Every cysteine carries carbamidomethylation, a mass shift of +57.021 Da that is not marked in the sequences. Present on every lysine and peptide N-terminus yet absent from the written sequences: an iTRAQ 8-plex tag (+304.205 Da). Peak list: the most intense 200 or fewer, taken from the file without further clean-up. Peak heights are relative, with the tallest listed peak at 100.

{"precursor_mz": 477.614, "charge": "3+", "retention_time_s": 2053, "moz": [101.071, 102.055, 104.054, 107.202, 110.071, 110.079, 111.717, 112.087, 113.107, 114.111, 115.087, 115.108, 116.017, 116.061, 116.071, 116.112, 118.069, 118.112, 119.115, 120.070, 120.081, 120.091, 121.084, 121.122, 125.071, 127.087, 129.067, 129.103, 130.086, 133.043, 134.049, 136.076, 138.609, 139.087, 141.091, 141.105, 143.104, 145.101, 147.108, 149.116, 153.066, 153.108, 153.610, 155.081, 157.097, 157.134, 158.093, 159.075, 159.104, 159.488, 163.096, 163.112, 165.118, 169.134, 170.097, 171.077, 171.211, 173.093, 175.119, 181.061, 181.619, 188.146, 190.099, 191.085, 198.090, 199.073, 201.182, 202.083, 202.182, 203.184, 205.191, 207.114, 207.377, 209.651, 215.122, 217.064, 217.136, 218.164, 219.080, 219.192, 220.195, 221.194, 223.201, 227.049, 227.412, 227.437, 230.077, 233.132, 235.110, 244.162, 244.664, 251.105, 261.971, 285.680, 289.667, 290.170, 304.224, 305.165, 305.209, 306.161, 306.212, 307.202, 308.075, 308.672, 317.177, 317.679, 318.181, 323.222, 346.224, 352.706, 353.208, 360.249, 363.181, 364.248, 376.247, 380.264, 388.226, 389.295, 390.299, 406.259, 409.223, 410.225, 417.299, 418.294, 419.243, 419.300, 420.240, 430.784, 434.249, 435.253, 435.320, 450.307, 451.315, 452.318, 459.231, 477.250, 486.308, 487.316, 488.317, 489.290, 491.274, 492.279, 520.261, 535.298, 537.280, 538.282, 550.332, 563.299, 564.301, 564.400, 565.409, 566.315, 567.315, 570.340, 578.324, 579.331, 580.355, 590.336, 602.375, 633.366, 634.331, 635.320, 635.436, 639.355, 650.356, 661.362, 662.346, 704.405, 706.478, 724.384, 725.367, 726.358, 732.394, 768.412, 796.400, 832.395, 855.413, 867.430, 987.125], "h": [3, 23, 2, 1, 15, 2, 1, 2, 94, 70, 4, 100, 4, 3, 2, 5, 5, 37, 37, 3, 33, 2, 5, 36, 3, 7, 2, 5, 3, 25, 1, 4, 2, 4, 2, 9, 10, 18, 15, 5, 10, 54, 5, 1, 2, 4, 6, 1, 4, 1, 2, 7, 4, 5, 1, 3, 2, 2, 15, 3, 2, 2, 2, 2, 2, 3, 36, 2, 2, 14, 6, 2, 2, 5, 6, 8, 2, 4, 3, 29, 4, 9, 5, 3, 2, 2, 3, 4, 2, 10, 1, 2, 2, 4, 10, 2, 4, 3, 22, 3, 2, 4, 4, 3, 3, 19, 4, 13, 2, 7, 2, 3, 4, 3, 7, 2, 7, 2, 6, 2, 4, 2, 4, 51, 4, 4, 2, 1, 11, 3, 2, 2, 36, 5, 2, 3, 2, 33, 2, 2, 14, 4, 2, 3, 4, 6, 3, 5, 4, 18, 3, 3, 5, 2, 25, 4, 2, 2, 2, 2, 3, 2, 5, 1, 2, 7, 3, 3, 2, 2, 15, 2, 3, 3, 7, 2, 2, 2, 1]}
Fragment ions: y1 +K at 451.315, y2 +L at 564.400, y3 +A at 635.436, y4 +A at 706.478, b1 +L at 418.294, b2 +C at 578.324, b3 +M(ox) at 725.367, b4 +A at 796.400, b5 +A at 867.430, b3-CH4SO at 661.362, b4-CH4SO at 732.394, a1 at 390.299, a2 at 550.332, imm M at 104.054, imm C(cam) at 133.043, cleaved tag at 305.209, reporter ion at 113.107, reporter ion at 114.111, reporter ion at 115.108, reporter ion at 116.112, reporter ion at 118.112, reporter ion at 119.115, reporter ion at 121.122, cleaved tag isotope at 306.212, b1 isotope at 419.300, y1 isotope at 452.318, y2 isotope at 565.409, b2 isotope at 579.331
Proposed peptides:
  LCM(ox)AALK [very strong]
PTMs: oxidation on M3 | Elemental formula: C48[13C]14H111N15[15N]2O16S2 | Calculated monoisotopic mass: 1429.8247 Da | Matched intensity: 44% | Order not fixed by the main ion series: none

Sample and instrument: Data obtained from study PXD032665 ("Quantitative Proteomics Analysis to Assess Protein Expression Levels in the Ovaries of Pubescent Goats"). Organism of origin: Capra hircus. Cleaved with trypsin. Instrument = Q Exactive HF.